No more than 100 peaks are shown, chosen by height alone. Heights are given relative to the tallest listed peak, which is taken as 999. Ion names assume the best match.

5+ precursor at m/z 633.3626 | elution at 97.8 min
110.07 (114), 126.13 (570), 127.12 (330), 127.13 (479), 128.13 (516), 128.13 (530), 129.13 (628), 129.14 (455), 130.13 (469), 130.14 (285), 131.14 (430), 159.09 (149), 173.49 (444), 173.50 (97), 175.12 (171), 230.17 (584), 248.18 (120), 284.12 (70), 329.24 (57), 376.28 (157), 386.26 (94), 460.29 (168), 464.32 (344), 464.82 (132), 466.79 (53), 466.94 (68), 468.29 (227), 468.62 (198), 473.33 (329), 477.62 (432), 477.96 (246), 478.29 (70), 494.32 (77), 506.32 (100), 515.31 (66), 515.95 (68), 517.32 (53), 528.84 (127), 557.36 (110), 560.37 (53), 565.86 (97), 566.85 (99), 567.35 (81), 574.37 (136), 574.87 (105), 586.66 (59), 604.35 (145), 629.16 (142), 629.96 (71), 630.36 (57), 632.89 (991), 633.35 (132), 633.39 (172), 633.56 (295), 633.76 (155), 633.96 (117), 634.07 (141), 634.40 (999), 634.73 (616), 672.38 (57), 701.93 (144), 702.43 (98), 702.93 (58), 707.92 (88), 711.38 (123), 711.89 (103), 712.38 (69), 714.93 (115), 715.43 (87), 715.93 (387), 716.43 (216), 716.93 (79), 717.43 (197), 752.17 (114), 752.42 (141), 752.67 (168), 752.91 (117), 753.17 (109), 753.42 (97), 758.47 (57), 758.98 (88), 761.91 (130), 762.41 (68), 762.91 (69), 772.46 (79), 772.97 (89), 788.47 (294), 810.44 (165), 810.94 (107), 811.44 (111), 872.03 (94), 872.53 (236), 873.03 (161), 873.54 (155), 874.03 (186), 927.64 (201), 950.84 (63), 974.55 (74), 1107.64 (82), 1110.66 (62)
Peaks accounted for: 126.13 is tag reporter, 127.12 is tag reporter, 127.13 is tag reporter, 128.13 is tag reporter, 128.13 is tag reporter, 129.13 is tag reporter, 129.14 is tag reporter, 130.13 is tag reporter, 130.14 is tag reporter, 131.14 is tag reporter, 175.12 is y1, 230.17 is whole tag, 284.12 is int PGE, 460.29 is y4, 466.79 is y6^2, 477.62 is b9^3, 477.96 is b9^3+i, 478.29 is b9^3+2i, 515.31 is b10^3, 565.86 is b6-NH3^2, 566.85 is y8^2, 567.35 is y8^2+i, 574.37 is b6^2, 574.87 is b6^2+i, 629.96 is prec-NH3^5, 711.38 is y10^2, 711.89 is y10^2+i, 712.38 is y10^2+2i, 715.93 is b9^2, 716.43 is b9^2+i, 716.93 is b9^2+2i, 761.91 is y11^2, 762.41 is y11^2+i, 772.46 is b10^2, 810.44 is y12^2, 810.94 is y12^2+i, 811.44 is y12^2+2i
ID: (tmt)-RYAGLK(tmt)PGELPTC(cam)ESLK(tmt)DTIAR (confidence 0.99)
PTMs: a TMT 6/10/11-plex tag on the N-terminus, a TMT 6/10/11-plex tag on K6, carbamidomethylation on C13 and a TMT 6/10/11-plex tag on K17
Matched intensity: 45%
Bonds covered: 9 of 21
Order not fixed by the main ion series: R1-K6, P7-E9, C13-E14, S15-L16, K17-D18, T19-A21

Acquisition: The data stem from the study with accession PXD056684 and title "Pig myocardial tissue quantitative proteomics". Biological source: Sus scrofa domesticus. The sample: strain: Large White; material: myocardial tissue. The proteins were cleaved with trypsin. Spectra were recorded on Orbitrap Fusion using HCD fragmentation.